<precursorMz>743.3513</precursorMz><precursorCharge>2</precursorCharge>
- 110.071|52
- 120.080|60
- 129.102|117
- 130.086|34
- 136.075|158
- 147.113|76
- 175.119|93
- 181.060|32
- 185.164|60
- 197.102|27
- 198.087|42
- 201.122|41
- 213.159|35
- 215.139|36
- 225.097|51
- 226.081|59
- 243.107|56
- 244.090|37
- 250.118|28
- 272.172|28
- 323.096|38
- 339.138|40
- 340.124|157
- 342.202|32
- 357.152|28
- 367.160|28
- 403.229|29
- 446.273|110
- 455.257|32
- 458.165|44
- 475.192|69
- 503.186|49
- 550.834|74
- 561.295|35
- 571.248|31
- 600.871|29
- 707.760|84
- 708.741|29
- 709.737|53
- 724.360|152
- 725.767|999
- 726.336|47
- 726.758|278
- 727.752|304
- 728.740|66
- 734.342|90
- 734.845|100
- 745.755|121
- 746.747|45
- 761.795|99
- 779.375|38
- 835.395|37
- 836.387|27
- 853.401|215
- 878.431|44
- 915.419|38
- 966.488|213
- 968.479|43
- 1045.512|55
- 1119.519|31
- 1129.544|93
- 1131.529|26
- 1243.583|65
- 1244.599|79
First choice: QNNYLEYDALSR, 99%
Modifications: none | Mass error: -1.0 ppm | Matched intensity: 34% | Backbone bonds with an ion: 8 of 11 | Observed mass: 1484.688 Da
Assigned peaks:
- 110.071|52 (?)
- 120.080|60 (?)
- 129.102|117 (?)
- 130.086|34 (?)
- 136.075|158 (imm. Y)
- 147.113|76 (?)
- 175.119|93 (y1)
- 181.060|32 (?)
- 185.164|60 (?)
- 197.102|27 (?)
- 198.087|42 (?)
- 201.122|41 (?)
- 213.159|35 (?)
- 215.139|36 (?)
- 225.097|51 (b2-H2O)
- 226.081|59 (b2-NH3)
- 243.107|56 (b2)
- 244.090|37 (?)
- 250.118|28 (?)
- 272.172|28 (?)
- 323.096|38 (?)
- 339.138|40 (b3-H2O)
- 340.124|157 (b3-NH3)
- 342.202|32 (?)
- 357.152|28 (b3)
- 367.160|28 (?)
- 403.229|29 (?)
- 446.273|110 (y4)
- 455.257|32 (?)
- 458.165|44 (?)
- 475.192|69 (?)
- 503.186|49 (b4-NH3)
- 550.834|74 (?)
- 561.295|35 (y5)
- 571.248|31 (?)
- 600.871|29 (?)
- 707.760|84 (?)
- 708.741|29 (?)
- 709.737|53 (?)
- 724.360|152 (y6)
- 725.767|999 (?)
- 726.336|47 (?)
- 726.758|278 (?)
- 727.752|304 (?)
- 728.740|66 (?)
- 734.342|90 (precursor-H2O++)
- 734.845|100 (precursor-NH3++)
- 745.755|121 (?)
- 746.747|45 (?)
- 761.795|99 (?)
- 779.375|38 (?)
- 835.395|37 (y7-H2O)
- 836.387|27 (y7-NH3)
- 853.401|215 (y7)
- 878.431|44 (?)
- 915.419|38 (?)
- 966.488|213 (y8)
- 968.479|43 (?)
- 1045.512|55 (?)
- 1119.519|31 (?)
- 1129.544|93 (y9)
- 1131.529|26 (?)
- 1243.583|65 (y10)
- 1244.599|79 (?)

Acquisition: The digest was prepared with trypsin. Precursors were fragmented using HCD; instrument: Orbitrap Exploris 480.